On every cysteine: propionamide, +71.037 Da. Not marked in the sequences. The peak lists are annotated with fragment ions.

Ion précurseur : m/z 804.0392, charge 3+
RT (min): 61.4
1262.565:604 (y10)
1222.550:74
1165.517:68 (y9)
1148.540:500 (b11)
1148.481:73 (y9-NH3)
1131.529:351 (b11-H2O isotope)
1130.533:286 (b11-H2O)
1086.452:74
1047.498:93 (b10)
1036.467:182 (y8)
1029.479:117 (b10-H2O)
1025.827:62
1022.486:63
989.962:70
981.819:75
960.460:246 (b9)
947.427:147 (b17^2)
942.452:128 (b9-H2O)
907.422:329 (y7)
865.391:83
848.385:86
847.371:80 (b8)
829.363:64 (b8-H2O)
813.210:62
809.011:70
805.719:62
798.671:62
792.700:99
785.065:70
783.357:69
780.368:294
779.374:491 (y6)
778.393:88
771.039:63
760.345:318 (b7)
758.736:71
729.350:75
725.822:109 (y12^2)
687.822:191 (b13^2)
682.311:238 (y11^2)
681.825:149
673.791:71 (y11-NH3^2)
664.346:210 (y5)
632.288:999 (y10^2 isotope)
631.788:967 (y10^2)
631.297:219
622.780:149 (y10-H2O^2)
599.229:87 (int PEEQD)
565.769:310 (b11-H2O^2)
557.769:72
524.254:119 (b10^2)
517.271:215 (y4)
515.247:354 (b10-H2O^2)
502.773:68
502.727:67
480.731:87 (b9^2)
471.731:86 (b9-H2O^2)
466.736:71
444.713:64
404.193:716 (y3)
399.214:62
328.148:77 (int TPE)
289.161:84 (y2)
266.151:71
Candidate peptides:
- M(+15.99)YGAHLASISTPEEQDFIN(+0.98)NR - 65%
- M(+15.99)YGAHLASISTPEEQDFINN(+0.98)R - 20%
- MYGAH(+15.99)LASISTPEEQDFIN(+0.98)NR - 10%
Localization is not certain.
Protein match: Brevican core protein (BCAN, Q96GW7) | Residues: 718-738 | Measured neutral mass: 2409.096 Da

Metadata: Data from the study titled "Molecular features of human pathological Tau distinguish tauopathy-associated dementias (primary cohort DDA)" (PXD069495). The sample material stems from Homo sapiens. The sample: material: cerebral cortex; clinical group: chronic traumatic encephalopathy; extract: sarkosyl-insoluble fraction. The peptides come from proteins digested with trypsin. The instrument was timsTOF Pro.